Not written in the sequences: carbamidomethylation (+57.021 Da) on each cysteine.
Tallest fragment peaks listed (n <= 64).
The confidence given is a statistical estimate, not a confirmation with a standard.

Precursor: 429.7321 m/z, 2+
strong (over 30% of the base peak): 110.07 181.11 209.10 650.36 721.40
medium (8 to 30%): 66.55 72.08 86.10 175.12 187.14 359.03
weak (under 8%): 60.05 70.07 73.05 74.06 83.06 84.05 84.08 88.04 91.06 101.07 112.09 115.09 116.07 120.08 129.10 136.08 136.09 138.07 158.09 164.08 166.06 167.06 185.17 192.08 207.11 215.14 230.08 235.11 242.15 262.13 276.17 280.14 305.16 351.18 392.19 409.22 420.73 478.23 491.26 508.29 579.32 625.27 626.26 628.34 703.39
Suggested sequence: HAAAVSFR (99%)
Calculated monoisotopic mass: 857.4508 Da
Error: -1.3 ppm
Bonds covered: 6 of 7
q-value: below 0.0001
Taxon: Myxococcus xanthus
Neutral mass: 857.450 Da
Residues the ladder does not order: S6-F7
Fragment ions: 175.12: y1 +R; 409.22: y3 +SF; 508.29: y4 +V; 579.32: y5 +A; 650.36: y6 +A; 721.40: y7 +A; 209.10: b2 +HA; 280.14: b3 +A; 351.18: b4 +A; 158.09: y1-NH3; 305.16: y2-NH3; 392.19: y3-NH3; 491.26: y4-NH3; 703.39: y7-H2O; 262.13: b3-H2O; 181.11: a2; 420.73: parent-H2O^2; 207.11: internal-SF-CO; 235.11: internal-SF; 242.15: internal-AAV; 60.05: Imm-S; 72.08: Imm-V; 110.07: Imm-H; 112.09: Imm-R-NH3; 120.08: Imm-F

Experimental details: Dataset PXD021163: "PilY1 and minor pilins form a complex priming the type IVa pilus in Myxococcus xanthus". The material is from Myxococcus xanthus DK 1622. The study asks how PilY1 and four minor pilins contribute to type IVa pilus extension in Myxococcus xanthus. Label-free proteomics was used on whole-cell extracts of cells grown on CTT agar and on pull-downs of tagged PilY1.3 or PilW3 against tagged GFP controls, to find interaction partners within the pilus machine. Sample conditions: strain: DK1622 derivative. Protease for the digest: trypsin. Source instrument: Q Exactive.